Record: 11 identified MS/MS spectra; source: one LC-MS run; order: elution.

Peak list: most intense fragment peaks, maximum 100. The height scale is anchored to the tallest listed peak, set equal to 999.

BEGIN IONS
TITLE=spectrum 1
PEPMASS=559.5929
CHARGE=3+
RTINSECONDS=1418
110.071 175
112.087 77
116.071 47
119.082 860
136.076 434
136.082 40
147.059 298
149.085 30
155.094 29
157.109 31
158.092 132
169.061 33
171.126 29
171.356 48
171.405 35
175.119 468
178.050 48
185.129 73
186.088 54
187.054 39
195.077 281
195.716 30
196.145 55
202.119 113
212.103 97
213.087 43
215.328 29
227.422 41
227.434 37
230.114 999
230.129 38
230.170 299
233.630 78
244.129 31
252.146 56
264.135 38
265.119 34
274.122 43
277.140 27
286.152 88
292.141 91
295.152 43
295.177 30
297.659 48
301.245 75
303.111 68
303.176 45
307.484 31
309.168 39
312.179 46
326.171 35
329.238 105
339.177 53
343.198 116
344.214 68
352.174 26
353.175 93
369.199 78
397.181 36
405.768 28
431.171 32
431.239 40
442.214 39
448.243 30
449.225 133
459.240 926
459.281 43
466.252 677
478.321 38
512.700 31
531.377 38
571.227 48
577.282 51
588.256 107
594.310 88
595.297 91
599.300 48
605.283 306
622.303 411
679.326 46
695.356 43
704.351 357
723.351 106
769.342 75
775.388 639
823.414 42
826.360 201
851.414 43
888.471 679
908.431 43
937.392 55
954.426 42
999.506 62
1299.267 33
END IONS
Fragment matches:
175.119 y1 +R
312.179 y2 +H
369.199 y3 +G
466.252 y4 +P
233.630 y4^2+
595.297 y5 +E
769.342 y6 +C[+71.0371]
826.360 y7 +G
954.426 y8 +Q
344.214 b1 +[+229.1629]-N
459.240 b2 +D
622.303 b3 +Y
723.351 b4 +T
851.414 b5 +Q
908.431 b6 +G
157.109 y1-18
158.092 y1-17
295.152 y2-17
352.174 y3-17
448.243 y4-18
449.225 y4-17
577.282 y5-18
937.392 y8-17
442.214 b2-17
605.283 b3-17
594.310 a3
695.356 a4
823.414 a5
292.141 internal PGH
110.071 imm H
112.087 imm R-17
136.076 imm Y
230.170 whole tag
Putative IDs:
#1 [+229.1629]-NDYTQGC[+71.0371]EPGHR - 90%

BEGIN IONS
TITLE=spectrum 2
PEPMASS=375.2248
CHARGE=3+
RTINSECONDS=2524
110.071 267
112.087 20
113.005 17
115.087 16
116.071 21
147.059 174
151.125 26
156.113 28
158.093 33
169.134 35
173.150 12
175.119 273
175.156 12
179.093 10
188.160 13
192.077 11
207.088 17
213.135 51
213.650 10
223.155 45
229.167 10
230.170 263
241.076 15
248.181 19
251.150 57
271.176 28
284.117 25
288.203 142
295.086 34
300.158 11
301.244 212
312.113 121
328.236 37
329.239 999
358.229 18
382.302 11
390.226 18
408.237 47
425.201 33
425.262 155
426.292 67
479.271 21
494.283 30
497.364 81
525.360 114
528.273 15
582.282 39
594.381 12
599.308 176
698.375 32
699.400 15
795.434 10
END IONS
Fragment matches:
175.119 y1 +R
288.203 y2 +L
425.262 y3 +H
213.135 y3^2+
599.308 y4 +C[+71.0371]
300.158 y4^2+
698.375 y5 +V
795.434 y6 +P
329.239 b1 +[+229.1629]-V
426.292 b2 +P
525.360 b3 +V
699.400 b4 +C[+71.0371]
158.093 y1-17
271.176 y2-17
408.237 y3-17
582.282 y4-17
301.244 a1
497.364 a3
223.155 internal HL-28
251.150 internal HL
284.117 internal C[+71.0371]H-28
312.113 internal C[+71.0371]H
110.071 imm H
112.087 imm R-17
230.170 whole tag
Putative IDs:
#1 [+229.1629]-VPVC[+71.0371]HLR - 90%

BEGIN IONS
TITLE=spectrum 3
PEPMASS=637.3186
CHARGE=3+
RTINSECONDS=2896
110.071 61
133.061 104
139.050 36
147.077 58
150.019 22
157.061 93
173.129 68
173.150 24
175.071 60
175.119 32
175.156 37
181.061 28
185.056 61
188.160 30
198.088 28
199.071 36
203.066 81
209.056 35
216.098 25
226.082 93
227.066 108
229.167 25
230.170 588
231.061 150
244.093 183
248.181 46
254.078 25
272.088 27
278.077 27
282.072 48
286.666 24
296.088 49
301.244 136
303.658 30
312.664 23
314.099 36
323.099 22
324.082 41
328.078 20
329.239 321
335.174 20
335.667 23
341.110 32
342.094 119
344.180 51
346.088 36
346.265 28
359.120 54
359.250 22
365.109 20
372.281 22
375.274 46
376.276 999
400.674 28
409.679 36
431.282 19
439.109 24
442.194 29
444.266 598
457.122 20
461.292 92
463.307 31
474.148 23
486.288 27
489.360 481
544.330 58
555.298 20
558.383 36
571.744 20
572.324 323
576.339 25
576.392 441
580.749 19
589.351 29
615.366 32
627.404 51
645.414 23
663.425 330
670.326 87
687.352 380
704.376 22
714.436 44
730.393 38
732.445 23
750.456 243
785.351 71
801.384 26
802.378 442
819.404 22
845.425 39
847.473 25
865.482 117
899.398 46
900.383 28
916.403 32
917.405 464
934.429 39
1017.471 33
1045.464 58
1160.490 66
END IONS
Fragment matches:
376.276 y1 +K(tmt)
489.360 y2 +L
576.392 y3 +S
663.425 y4 +S
750.456 y5 +S
865.482 y6 +D
329.239 b1 +(tmt)-V
444.266 b2 +D
572.324 b3 +Q
687.352 b4 +D
802.378 b5 +D
917.405 b6 +D
1045.464 b7 +Q
1160.490 b8 +D
359.250 y1-17
558.383 y3-18
645.414 y4-18
732.445 y5-18
847.473 y6-18
555.298 b3-17
670.326 b4-17
785.351 b5-17
899.398 b6-18
900.383 b6-17
301.244 a1
544.330 a3
1017.471 a7
147.077 internal SS-28
157.061 internal SS-18
175.071 internal SS
185.056 internal DS-18
203.066 internal DS
216.098 internal DQ-28
231.061 internal DD
244.093 internal DQ
346.088 internal DDD
359.120 internal DQD
474.148 internal DQDD
230.170 whole tag
Putative IDs:
#1 (tmt)-VDQDDDQDSSSLK(tmt) - 99%
Mods: a TMT 6/10/11-plex tag on the N-terminus and a TMT 6/10/11-plex tag on K13 | Elemental formula: C72[13C]8H130N18[15N]2O33 | Cleavages seen: 12 of 12

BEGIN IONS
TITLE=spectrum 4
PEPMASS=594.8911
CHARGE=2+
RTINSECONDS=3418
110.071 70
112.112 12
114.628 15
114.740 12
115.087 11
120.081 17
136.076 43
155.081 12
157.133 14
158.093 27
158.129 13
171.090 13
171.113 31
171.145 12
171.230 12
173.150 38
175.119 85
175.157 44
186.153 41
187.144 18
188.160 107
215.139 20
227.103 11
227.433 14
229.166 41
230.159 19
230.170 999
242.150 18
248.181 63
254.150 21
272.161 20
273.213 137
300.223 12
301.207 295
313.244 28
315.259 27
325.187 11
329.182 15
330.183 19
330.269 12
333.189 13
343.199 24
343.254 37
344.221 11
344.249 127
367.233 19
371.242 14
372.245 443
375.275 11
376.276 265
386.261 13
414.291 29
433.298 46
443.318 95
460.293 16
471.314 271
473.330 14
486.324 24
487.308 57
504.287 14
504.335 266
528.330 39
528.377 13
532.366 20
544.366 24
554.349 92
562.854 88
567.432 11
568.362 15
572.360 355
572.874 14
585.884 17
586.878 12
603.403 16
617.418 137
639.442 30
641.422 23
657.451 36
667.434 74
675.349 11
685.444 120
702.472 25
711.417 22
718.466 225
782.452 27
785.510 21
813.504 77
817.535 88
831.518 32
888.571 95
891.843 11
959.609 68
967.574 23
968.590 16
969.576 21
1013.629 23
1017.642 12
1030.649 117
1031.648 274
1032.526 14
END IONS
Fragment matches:
376.276 y1 +K(tmt)
504.335 y2 +Q
617.418 y3 +I
718.466 y4 +T
817.535 y5 +V
888.571 y6 +A
301.207 b1 +(tmt)-A
372.245 b2 +A
471.314 b3 +V
572.360 b4 +T
685.444 b5 +I
813.504 b6 +Q
486.324 y2-18
487.308 y2-17
554.349 b4-18
667.434 b5-18
273.213 a1
344.249 a2
443.318 a3
544.366 a4
657.451 a5
785.510 a6
585.884 prec-18^2+
171.113 internal AV
187.144 internal TI-28
215.139 internal TI
242.150 internal IQ
254.150 internal AVT-18
272.161 internal AVT
325.187 internal TIQ-18
343.199 internal TIQ
230.170 whole tag
Putative IDs:
#1 (tmt)-AAVTIQK(tmt) - 99%
Mods: a TMT 6/10/11-plex tag on the N-terminus and a TMT 6/10/11-plex tag on K7 | Elemental formula: C48[13C]8H99N11[15N]2O14 | Cleavages seen: 6 of 6

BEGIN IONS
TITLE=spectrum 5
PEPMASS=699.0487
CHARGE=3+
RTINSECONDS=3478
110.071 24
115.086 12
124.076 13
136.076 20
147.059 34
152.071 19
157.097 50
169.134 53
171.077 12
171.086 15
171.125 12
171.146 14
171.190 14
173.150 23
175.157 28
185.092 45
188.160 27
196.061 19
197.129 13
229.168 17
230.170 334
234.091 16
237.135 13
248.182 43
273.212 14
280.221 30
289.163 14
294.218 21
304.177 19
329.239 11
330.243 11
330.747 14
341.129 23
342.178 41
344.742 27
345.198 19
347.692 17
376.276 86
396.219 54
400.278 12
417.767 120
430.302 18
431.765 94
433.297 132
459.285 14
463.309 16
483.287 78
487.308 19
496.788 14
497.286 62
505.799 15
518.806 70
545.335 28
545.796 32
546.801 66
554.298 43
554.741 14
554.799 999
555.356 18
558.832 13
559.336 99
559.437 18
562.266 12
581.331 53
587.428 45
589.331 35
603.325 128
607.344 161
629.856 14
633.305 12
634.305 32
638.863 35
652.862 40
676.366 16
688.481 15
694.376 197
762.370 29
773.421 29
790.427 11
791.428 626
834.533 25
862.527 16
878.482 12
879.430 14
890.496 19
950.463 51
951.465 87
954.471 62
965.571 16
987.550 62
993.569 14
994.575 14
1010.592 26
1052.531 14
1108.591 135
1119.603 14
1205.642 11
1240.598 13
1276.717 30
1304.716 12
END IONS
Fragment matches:
376.276 y1 +K[+229.1629]
433.297 y2 +G
607.344 y3 +C[+71.0371]
304.177 y3^2+
694.376 y4 +S
347.692 y4^2+
791.428 y5 +P
396.219 y5^2+
890.496 y6 +V
987.550 y7 +P
587.428 b1 +[+229.1629]-K[+229.1629]
294.218 b1^2+
688.481 b2 +T
344.742 b2^2+
862.527 b3 +C[+71.0371]
431.765 b3^2+
993.569 b4 +M
497.286 b4^2+
1108.591 b5 +D
554.799 b5^2+
1205.642 b6 +P
603.325 b6^2+
1304.716 b7 +V
652.862 b7^2+
589.331 y3-18
676.366 y4-18
773.421 y5-18
545.796 b5-18^2+
559.437 a1
834.533 a3
965.571 a4
1276.717 a7
157.097 internal PS-28
169.134 internal PV-28
185.092 internal PS
197.129 internal PV
230.170 whole tag
994.575 b4 13C
Putative IDs:
#1 [+229.1629]-K[+229.1629]TC[+71.0371]MDPVPSC[+71.0371]GK[+229.1629] - 90%

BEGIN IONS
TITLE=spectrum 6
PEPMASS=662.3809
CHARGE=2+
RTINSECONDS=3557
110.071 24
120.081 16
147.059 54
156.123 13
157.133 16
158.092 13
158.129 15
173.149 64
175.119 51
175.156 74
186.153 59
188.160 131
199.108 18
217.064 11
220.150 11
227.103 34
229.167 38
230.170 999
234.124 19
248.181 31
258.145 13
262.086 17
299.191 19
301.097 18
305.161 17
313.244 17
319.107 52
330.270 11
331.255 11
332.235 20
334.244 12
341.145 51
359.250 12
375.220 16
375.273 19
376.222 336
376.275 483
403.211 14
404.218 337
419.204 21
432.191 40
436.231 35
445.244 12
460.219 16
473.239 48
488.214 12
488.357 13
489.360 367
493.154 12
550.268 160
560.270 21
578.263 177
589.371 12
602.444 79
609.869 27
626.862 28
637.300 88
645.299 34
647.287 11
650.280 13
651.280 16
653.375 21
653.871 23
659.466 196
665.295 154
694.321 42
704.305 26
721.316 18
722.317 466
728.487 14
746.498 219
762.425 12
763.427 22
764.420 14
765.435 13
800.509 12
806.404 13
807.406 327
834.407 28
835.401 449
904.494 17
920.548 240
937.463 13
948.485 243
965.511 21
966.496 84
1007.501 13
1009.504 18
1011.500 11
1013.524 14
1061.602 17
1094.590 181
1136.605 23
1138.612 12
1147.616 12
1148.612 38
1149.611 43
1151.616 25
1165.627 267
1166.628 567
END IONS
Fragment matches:
376.275 y1 +K[+229.1629]
489.360 y2 +L
602.444 y3 +I
659.466 y4 +G
746.498 y5 +S
920.548 y6 +C[+71.0371]
404.218 b1 +[+229.1629]-C[+71.0371]
578.263 b2 +C[+71.0371]
665.295 b3 +S
722.317 b4 +G
835.401 b5 +I
948.485 b6 +L
359.250 y1-17
728.487 y5-18
647.287 b3-18
704.305 b4-18
376.222 a1
550.268 a2
637.300 a3
694.321 a4
807.406 a5
653.375 prec-18^2+
653.871 prec-17^2+
258.145 internal SGI
262.086 internal C[+71.0371]S
301.097 internal C[+71.0371]SG-18
319.107 internal C[+71.0371]SG
432.191 internal C[+71.0371]SGI
230.170 whole tag
Putative IDs:
#1 [+229.1629]-C[+71.0371]C[+71.0371]SGILK[+229.1629] - 90%

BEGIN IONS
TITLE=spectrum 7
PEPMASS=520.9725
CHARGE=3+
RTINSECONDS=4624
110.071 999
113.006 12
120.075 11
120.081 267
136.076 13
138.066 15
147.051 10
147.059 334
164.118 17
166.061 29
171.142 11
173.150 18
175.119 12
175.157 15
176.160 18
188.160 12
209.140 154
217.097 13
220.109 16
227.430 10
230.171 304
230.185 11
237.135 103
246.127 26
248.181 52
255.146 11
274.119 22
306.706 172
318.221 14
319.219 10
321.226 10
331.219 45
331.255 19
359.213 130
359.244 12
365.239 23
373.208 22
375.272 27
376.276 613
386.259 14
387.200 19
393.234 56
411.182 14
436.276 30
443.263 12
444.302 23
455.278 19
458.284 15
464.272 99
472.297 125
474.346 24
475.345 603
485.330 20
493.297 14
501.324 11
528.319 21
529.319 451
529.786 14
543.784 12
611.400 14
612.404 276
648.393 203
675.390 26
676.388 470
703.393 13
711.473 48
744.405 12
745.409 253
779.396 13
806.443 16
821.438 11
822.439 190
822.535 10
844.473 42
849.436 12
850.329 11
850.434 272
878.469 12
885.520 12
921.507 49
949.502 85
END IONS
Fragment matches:
376.276 y1 +K[+229.1629]
475.345 y2 +V
612.404 y3 +H
306.706 y3^2+
711.473 y4 +V
885.520 y5 +C[+71.0371]
443.263 y5^2+
359.213 b1 +[+229.1629]-E
472.297 b2 +L
529.319 b3 +G
676.388 b4 +F
850.434 b5 +C[+71.0371]
949.502 b6 +V
543.784 b7^2+ +H
331.219 a1
444.302 a2
501.324 a3
648.393 a4
822.439 a5
921.507 a6
209.140 internal VH-28
237.135 internal VH
411.182 internal C[+71.0371]VH
110.071 imm H
120.081 imm F
230.171 whole tag
Putative IDs:
#1 [+229.1629]-ELGFC[+71.0371]VHVK[+229.1629] - 90%

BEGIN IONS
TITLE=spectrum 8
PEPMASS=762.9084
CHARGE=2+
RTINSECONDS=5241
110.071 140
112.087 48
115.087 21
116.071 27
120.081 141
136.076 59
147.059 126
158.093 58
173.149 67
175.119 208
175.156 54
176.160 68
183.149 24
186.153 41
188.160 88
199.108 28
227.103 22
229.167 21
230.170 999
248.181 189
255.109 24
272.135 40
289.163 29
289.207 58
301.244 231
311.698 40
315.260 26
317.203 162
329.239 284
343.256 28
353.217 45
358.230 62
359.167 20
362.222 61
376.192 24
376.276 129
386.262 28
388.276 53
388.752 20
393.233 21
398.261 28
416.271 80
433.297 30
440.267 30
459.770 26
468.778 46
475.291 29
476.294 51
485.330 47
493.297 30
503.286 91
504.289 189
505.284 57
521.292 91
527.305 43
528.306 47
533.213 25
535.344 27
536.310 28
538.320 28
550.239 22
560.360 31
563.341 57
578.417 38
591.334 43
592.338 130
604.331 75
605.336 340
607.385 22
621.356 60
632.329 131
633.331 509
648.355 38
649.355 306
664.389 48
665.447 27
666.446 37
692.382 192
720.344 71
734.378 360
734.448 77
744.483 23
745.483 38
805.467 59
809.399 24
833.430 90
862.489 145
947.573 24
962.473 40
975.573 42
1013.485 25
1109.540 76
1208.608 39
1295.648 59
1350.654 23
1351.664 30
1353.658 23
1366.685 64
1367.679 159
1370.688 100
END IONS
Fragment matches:
175.119 y1 +R
289.163 y2 +N
376.192 y3 +S
550.239 y4 +C[+71.0371]
720.344 y6 +GL
833.430 y7 +I
962.473 y8 +E
1109.540 y9 +F
1208.608 y10 +V
317.203 b1 +[+229.1629]-S
416.271 b2 +V
563.341 b3 +F
692.382 b4 +E
805.467 b5 +I
862.489 b6 +G
975.573 b7 +L
158.093 y1-17
272.135 y2-17
359.167 y3-17
533.213 y4-17
398.261 b2-18
289.207 a1
388.276 a2
535.344 a3
664.389 a4
947.573 a7
112.087 imm R-17
120.081 imm F
230.170 whole tag
Putative IDs:
#1 [+229.1629]-SVFEIGLC[+71.0371]SNR - 90%

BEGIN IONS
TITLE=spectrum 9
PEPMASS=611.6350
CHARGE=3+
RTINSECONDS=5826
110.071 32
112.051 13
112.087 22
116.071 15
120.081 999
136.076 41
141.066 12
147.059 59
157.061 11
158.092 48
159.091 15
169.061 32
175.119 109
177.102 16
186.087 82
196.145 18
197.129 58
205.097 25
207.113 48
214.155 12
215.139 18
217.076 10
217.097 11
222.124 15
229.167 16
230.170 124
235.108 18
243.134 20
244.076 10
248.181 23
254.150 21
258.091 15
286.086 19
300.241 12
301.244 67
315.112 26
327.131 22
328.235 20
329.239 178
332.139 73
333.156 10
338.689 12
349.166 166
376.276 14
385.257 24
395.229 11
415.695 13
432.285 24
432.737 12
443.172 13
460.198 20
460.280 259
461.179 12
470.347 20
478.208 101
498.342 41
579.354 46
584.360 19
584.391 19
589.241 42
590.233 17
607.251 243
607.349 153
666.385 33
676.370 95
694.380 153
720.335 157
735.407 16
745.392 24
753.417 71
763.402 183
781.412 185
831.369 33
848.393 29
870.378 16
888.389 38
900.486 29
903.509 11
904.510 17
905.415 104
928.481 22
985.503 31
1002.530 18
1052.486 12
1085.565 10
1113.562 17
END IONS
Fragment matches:
175.119 y1 +R
349.166 y2 +C[+71.0371]
478.208 y3 +E
607.251 y4 +E
720.335 y5 +I
848.393 y6 +Q
905.415 y7 +G
1052.486 y8 +F
329.239 b1 +[+229.1629]-V
460.280 b2 +M
607.349 b3 +F
694.380 b4 +S
781.412 b5 +S
928.481 b6 +F
985.503 b7 +G
1113.562 b8 +Q
158.092 y1-17
332.139 y2-17
460.198 y3-18
461.179 y3-17
589.241 y4-18
831.369 y6-17
415.695 y6-18^2+
888.389 y7-17
676.370 b4-18
763.402 b5-18
301.244 a1
432.285 a2
579.354 a3
666.385 a4
753.417 a5
900.486 a6
1085.565 a8
177.102 internal FG-28
186.087 internal GQ
205.097 internal FG
207.113 internal FS-28
215.139 internal IE-28
217.097 internal FS-18
235.108 internal FS
243.134 internal IE
333.156 internal FGQ
112.087 imm R-17
120.081 imm F
230.170 whole tag
Putative IDs:
#1 [+229.1629]-VMFSSFGQIEEC[+71.0371]R - 90%

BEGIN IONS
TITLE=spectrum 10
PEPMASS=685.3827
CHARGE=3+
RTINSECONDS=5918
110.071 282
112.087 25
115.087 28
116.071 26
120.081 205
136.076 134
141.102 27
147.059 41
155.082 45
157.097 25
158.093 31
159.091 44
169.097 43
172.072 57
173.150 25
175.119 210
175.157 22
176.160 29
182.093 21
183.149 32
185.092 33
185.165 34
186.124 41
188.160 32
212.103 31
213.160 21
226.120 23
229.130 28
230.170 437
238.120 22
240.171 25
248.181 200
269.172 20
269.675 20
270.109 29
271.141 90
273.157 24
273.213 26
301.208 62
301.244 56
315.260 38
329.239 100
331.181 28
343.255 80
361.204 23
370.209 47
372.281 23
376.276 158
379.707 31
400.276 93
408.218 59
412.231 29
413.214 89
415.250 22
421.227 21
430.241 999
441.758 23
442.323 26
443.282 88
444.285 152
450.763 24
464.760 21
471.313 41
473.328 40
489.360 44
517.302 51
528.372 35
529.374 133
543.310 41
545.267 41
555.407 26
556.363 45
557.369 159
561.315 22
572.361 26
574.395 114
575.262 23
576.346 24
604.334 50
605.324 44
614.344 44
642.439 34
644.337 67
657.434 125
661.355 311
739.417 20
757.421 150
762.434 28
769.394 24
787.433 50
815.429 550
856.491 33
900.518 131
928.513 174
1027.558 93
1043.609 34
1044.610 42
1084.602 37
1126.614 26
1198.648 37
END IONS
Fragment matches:
175.119 y1 +R
430.241 y4 +PSA
545.267 y5 +D
644.337 y6 +V
757.421 y7 +L
856.491 y8 +V
1027.558 y10 +GN
1126.614 y11 +V
343.255 b1 +[+229.1629]-L
517.302 b2 +C[+71.0371]
604.334 b3 +S
661.355 b4 +G
815.429 b6 +PG
928.513 b7 +I
1084.602 b9 +VG
1198.648 b10 +N
158.093 y1-17
229.130 y2-17
412.231 y4-18
413.214 y4-17
739.417 y7-18
370.209 y7-18^2+
315.260 a1
787.433 a6
900.518 a7
155.082 internal GP
157.097 internal VG
172.072 internal GN
185.092 internal PS
185.165 internal IV-28
212.103 internal GPG
213.160 internal IV
271.141 internal VGN
112.087 imm R-17
230.170 whole tag
Putative IDs:
#1 [+229.1629]-LC[+71.0371]SGPGIVGNVLVDPSAR - 90%

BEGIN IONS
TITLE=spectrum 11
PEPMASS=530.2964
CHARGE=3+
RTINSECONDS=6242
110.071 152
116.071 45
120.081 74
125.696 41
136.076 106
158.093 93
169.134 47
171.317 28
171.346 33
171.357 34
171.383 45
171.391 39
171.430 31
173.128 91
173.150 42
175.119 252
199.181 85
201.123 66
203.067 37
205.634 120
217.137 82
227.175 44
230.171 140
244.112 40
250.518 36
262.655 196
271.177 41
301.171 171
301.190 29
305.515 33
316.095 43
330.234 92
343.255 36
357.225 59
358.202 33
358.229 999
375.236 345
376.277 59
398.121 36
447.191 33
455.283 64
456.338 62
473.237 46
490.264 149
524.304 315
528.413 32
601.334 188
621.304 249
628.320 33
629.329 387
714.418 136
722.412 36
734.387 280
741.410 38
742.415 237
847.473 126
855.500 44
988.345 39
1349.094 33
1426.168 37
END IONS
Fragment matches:
175.119 y1 +R
375.236 y3 +SL
490.264 y4 +D
621.304 y5 +M
734.387 y6 +L
847.473 y7 +L
358.229 b1 +[+229.1629]-Q
455.283 b2 +P
629.329 b3 +C[+71.0371]
742.415 b4 +I
855.500 b5 +L
158.093 y1-17
271.177 y2-17
357.225 y3-18
473.237 y4-17
330.234 a1
601.334 a3
714.418 a4
173.128 internal SL-28
199.181 internal IL-28
201.123 internal SL
203.067 internal DS
227.175 internal IL
447.191 internal LMDS
230.171 whole tag
Putative IDs:
#1 [+229.1629]-QPC[+71.0371]ILLMDSLR - 90%

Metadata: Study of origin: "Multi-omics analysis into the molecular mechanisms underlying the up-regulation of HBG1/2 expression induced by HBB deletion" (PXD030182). Sample species: Homo sapiens. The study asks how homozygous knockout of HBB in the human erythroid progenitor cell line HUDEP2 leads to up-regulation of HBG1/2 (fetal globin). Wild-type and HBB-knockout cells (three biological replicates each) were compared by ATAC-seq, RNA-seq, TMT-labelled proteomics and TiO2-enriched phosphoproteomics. FASP trypsin digestion, 6-plex TMT labelling, HPLC peptide fractionation, TiO2 phosphopeptide enrichment; nano-LC (EASY-nLC 1000) C18 gradient with formic acid/acetonitrile, Orbitrap Exploris 480, DDA top-15 HCD. Experimental condition: strain: HUDEP2; material: cells; mixed conditions: wild type and HBB knockout. The digest was prepared with trypsin. Acquired with HCD fragmentation.